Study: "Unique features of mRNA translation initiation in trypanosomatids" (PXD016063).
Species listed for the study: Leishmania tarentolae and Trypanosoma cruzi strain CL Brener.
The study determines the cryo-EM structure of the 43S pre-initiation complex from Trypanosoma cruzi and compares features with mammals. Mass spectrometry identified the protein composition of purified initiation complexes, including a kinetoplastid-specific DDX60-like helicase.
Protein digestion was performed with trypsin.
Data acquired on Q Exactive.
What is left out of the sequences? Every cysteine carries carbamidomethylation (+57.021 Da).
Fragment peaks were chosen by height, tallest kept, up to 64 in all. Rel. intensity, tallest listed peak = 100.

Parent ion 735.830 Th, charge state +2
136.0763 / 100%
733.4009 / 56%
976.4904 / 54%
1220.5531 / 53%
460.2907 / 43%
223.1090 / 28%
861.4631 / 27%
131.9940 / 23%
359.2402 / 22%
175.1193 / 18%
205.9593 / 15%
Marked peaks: 136.0763 (immonium Y), 175.1193 (y1), 223.1090 (a2), 359.2402 (y3), 460.2907 (y4), 733.4009 (y6), 861.4631 (y7), 976.4904 (y8), 1220.5531 (y10)
Best candidate: YSDEDQCITALR (99%)
Mods: only the fixed ones
Chemical formula: C60H95N17O24S
Monoisotopic mass: 1469.6457 Da
Backbone bonds with an ion: 7 of 11
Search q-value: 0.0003
Order not fixed by the main ion series: Y1-S2, D3-E4, C7-I8, A10-L11